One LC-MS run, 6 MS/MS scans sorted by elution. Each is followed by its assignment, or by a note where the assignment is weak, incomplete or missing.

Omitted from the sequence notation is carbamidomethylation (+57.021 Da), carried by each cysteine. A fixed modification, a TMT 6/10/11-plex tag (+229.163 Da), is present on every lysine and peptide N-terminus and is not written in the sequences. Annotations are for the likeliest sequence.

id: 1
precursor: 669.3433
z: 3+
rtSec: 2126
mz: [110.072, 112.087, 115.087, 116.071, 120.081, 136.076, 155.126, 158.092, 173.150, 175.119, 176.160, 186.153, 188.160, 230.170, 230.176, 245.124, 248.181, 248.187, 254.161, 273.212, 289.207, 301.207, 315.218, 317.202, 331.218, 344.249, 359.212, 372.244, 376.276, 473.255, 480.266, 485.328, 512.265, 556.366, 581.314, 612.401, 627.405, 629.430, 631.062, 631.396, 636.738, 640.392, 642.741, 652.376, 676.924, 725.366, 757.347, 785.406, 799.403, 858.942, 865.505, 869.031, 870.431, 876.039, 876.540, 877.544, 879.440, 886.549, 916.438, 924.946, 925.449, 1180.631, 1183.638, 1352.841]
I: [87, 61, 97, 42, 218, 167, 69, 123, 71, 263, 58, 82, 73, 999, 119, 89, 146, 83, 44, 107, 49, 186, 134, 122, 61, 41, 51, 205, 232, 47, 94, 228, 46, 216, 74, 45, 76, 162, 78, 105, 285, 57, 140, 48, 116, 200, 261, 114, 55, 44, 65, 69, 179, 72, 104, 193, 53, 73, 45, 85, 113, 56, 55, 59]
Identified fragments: 230.170 [whole tag], 175.119 [y1], 757.347 [y7], 120.081 [F immonium], 725.366 [b5], 870.431 [y8], 136.076 [Y immonium], 158.092 [y1-NH3], 317.202 [b1], 480.266 [b2], 245.124 [y2-NH3], 581.314 [b3], 112.087 [R-NH3 immonium], 799.403 [b14++], 879.440 [b7], 289.207 [a1], 512.265 [y9-NH3++]
Sequences that fit:
1. SYTSGPGSR[Methyl]ISSSSFSR - high, 85%
Modifications: methylation on R9
Precursor mass error: +0.6 ppm

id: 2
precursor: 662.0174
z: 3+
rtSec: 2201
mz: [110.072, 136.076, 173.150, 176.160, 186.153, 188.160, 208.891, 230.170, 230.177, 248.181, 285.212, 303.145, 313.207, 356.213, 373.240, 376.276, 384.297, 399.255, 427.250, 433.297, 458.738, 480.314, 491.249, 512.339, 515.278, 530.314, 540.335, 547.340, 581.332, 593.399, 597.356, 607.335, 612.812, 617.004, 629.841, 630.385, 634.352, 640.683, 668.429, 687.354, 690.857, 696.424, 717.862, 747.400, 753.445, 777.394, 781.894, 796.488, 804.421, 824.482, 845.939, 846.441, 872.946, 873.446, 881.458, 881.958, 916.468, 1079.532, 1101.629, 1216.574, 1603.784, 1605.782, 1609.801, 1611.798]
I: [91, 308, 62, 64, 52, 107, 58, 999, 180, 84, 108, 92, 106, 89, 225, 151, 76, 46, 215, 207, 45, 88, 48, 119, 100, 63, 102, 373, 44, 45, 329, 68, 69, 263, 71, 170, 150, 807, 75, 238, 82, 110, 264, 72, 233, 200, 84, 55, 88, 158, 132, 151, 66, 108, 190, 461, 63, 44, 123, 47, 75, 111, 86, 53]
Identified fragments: 230.170 [whole tag], 640.683 [prec-CH4SO+++], 547.340 [y3], 597.356 [b4-CH4SO], 136.076 [Y immonium], 753.445 [b6-CH4SO], 427.250 [b2-CH4SO], 433.297 [y2], 777.394 [y5], 824.482 [b7-CH4SO], 376.276 [y1], 696.424 [b5-CH4SO], 540.335 [b3-CH4SO], 804.421 [y13++], 690.857 [y11++], 747.400 [y12++], 612.812 [y9++], 530.314 [y3-NH3], 916.468 [y6-NH3], 491.249 [b2], 458.738 [y6-NH3++], 1079.532 [y7-NH3]
Sequences that fit:
1. M[Oxidation]NLGVGAYRDDNGK - very high, 99%
Modifications: oxidation on M1
Precursor mass error: +2.7 ppm
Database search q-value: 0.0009

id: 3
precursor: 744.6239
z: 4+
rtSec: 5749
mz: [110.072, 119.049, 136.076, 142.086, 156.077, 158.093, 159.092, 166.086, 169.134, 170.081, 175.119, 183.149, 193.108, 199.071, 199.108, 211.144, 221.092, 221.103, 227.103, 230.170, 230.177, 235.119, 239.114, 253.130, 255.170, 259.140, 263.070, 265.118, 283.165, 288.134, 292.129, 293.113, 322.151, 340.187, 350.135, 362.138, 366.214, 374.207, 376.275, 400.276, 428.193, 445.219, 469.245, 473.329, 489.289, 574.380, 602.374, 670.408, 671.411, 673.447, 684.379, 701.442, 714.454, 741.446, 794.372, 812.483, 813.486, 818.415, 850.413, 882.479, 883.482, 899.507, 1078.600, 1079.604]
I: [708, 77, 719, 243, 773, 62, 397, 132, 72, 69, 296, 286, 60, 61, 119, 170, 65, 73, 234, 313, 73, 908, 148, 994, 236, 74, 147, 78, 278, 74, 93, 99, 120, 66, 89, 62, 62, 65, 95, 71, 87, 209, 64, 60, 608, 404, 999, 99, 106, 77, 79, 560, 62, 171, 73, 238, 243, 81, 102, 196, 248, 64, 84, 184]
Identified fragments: 602.374 [b4], 253.130 [y2], 235.119 [y2-H2O], 156.077 [y1], 136.076 [Y immonium], 110.072 [H immonium], 489.289 [b3], 701.442 [b5], 574.380 [a4], 230.170 [whole tag], 850.413 [b15-H2O++], 292.129 [int GYA], 350.135 [int YEG], 673.447 [a5], 374.207 [int PIY], 899.507 [b7-CH4SO], 362.138 [int VM[Oxidation]D], 366.214 [y3]
Sequences that fit:
1. TTGIVM[Oxidation]DSGDGVTHTVPIYEGYALPH - low, 55%

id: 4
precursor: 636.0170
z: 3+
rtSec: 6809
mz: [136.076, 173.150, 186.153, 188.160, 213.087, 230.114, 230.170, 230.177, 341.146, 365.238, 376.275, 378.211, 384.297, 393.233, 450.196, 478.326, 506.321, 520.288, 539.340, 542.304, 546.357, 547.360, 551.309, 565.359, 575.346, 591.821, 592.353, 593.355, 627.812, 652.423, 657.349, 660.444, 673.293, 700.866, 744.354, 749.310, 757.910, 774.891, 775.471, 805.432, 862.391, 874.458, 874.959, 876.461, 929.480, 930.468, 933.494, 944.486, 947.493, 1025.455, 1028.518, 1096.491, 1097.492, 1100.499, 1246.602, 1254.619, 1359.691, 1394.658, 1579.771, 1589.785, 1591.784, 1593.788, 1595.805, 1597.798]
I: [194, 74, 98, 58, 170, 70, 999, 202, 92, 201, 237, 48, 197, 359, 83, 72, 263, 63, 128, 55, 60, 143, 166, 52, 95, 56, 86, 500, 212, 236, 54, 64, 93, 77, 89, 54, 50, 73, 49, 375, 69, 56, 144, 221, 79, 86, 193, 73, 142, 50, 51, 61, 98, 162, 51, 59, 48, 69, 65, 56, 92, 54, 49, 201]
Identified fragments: nothing assigned
Sequences that fit: none found

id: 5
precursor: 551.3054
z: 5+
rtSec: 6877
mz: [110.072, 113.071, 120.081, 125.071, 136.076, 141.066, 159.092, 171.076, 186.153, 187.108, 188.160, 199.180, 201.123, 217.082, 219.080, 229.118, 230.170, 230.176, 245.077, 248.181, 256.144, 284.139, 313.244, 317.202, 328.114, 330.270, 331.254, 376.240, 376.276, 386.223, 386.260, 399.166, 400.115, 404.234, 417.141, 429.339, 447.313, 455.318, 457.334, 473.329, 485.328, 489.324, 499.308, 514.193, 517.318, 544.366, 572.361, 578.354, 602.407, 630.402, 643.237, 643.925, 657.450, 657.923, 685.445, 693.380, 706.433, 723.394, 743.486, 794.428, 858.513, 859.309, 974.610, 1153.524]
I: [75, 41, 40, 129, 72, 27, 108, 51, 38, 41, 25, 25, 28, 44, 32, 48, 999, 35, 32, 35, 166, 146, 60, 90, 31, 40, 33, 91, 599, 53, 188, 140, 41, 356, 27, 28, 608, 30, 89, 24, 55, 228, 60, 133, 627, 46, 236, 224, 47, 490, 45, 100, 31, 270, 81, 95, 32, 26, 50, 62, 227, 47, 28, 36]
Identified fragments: 230.170 [whole tag], 517.318 [b3], 447.313 [y2], 376.276 [y1], 630.402 [b4], 404.234 [b2], 657.923 [b8++], 572.361 [int DVK], 489.324 [a3], 858.513 [b6], 578.354 [y3], 256.144 [int PW-CO], 284.139 [int PW], 399.166 [int PWD], 514.193 [int PWDD], 159.092 [W immonium], 693.380 [y4], 376.240 [a2], 317.202 [b1], 457.334 [int VK], 685.445 [int LDVK], 794.428 [y5], 499.308 [b3-H2O], 386.223 [b2-H2O], 743.486 [b5], 229.118 [int LD], 602.407 [a4], 643.237 [int PWDDE], 217.082 [int TD], 1153.524 [y8], 245.077 [int DE], 455.318 [int KP], 429.339 [int VK-CO], 201.123 [int SI], 417.141 [int WDD]
Sequences that fit:
1. SSILLDVKPWDDETDMAK at M+2 - very high, 99%
Modifications: only the fixed ones
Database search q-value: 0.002

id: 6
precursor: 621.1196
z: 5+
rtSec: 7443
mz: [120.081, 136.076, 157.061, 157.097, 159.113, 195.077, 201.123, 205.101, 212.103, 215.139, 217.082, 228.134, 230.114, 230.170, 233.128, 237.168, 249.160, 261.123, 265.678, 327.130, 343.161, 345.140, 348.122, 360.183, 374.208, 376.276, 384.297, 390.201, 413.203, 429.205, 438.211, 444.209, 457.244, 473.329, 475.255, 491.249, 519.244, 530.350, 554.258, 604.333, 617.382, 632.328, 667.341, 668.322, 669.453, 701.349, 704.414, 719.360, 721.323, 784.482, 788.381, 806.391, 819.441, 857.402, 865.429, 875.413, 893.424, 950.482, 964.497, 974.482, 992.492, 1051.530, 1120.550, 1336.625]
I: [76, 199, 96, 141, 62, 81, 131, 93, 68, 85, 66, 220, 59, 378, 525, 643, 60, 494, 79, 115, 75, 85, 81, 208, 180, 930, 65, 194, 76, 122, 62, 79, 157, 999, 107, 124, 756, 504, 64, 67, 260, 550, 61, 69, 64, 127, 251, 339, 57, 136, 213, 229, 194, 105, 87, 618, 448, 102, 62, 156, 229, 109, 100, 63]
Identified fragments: 473.329 [y2], 376.276 [y1], 519.244 [b2], 237.168 [y2++], 875.413 [b6-H2O], 632.328 [b3], 233.128 [int PY-CO], 530.350 [y3], 261.123 [int PY], 893.424 [b6], 230.170 [whole tag], 719.360 [b4], 617.382 [y4], 704.414 [y5], 992.492 [b7], 806.391 [b5], 228.134 [int VQ], 788.381 [b5-H2O], 136.076 [Y immonium], 390.201 [b1], 819.441 [y6], 374.208 [int LPY], 974.482 [b7-H2O], 201.123 [int LS], 701.349 [b4-H2O], 491.249 [a2], 327.130 [int QTD-H2O], 1051.530 [y8], 475.255 [int PYLT], 950.482 [y7], 1120.550 [b8], 865.429 [a6], 345.140 [int QTD], 215.139 [int LT], 348.122 [int TMD], 265.678 [y3++], 444.209 [int VQTD], 343.161 [int DIN], 212.103 [int QT-H2O], 604.333 [a3], 217.082 [int TD], 1336.625 [b10], 964.497 [a7], 230.114 [int QT], 721.323 [int PYLTMD]
Sequences that fit:
1. CELSSSVQTDINLPYLTMDSSGPK at M+1 - very high, 99%
Modifications: only the fixed ones
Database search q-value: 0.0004

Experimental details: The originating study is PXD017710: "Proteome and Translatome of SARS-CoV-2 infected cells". The sample originates from Homo sapiens. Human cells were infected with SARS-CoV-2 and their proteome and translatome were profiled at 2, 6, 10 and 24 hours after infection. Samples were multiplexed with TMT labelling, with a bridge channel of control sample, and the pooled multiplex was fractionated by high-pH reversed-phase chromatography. The sample: run type: fraction series; material: cells; fraction: 5. Enzyme: trypsin. The spectra come from Q Exactive HF, and fragmentation was by HCD.